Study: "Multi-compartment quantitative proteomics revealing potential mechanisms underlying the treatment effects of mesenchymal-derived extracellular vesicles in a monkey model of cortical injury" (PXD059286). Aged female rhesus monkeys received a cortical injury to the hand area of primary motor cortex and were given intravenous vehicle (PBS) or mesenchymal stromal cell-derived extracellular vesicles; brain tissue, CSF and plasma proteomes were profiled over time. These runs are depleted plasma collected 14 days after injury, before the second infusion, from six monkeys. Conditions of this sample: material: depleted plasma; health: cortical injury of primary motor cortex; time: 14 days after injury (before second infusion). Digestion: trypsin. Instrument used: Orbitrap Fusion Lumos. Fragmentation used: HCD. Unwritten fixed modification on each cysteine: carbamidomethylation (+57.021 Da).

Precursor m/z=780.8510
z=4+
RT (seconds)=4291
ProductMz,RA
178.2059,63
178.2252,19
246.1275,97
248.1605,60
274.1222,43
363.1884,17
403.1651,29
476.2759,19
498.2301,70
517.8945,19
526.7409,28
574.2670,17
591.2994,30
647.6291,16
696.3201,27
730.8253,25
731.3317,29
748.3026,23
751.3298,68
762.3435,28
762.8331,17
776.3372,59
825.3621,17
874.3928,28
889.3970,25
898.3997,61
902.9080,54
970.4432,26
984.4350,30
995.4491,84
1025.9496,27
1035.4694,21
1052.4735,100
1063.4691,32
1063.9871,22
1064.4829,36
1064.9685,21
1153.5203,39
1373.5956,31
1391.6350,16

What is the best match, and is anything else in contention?
* CLEVEGHRLCHCPVGYTGPFCDLDTK [0.99]

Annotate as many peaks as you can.
246.1275,a2
248.1605,y2
274.1222,b2
363.1884,y3
403.1651,b3
476.2759,y4
498.2301,y8 2+
517.8945,b12 3+
526.7409,y9 2+
574.2670,y5-NH3
591.2994,y5
696.3201,b11 2+
748.3026,internal PFCDLD
751.3298,y6
776.3372,b12 2+
825.3621,b7
874.3928,b14 2+
898.3997,y7
902.9080,b15 2+
984.4350,b16 2+
995.4491,y8
1025.9496,b17-H2O 2+
1052.4735,y9
1063.4691,b18 2+
1153.5203,y10
1373.5956,y12
1391.6350,b11

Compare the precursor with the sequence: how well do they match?
The error is +0.9 ppm, given a calculated m/z of 780.8503.